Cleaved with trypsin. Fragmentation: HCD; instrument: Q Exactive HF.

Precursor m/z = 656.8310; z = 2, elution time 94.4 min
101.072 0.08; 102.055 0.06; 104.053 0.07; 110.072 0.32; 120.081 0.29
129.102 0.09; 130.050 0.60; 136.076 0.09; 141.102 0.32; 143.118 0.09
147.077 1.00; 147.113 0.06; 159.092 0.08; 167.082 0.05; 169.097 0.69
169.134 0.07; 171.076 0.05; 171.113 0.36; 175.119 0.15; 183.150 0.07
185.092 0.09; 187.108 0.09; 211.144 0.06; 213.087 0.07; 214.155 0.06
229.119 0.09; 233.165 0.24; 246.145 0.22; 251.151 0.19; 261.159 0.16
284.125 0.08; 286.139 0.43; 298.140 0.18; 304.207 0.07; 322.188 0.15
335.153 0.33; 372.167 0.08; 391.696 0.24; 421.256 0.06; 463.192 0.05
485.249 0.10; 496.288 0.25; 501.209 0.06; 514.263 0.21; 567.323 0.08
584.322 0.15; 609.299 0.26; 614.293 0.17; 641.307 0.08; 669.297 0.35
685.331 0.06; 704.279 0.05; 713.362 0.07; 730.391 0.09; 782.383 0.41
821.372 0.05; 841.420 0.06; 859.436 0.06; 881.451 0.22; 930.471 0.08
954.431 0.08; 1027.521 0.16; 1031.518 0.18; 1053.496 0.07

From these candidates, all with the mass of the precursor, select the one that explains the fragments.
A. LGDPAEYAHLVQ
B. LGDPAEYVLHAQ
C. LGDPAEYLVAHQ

Option A.

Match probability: 0.99
Fragment annotation: 101.07 is immonium Q, 102.06 is immonium E, 110.07 is immonium H, 130.05 is y_1-NH3, 136.08 is immonium Y, 143.12 is a_2, 147.08 is y_1, 171.11 is b_2, 229.12 is y_2-NH3, 246.15 is y_2, 284.13 is int. DPA, 286.14 is b_3, 298.14 is int. PAE, 322.19 is int. AHL, 372.17 is int. YAH, 421.26 is int. AHLV, 485.25 is int. YAHL, 496.29 is y_4, 501.21 is int. EYAH, 514.26 is y_9^2+, 567.32 is y_5, 669.30 is int. PAEYAH, 713.36 is y_6-NH3, 730.39 is y_6, 841.42 is y_7-H2O, 859.44 is y_7, 930.47 is y_8, 954.43 is b_9, 1027.52 is y_9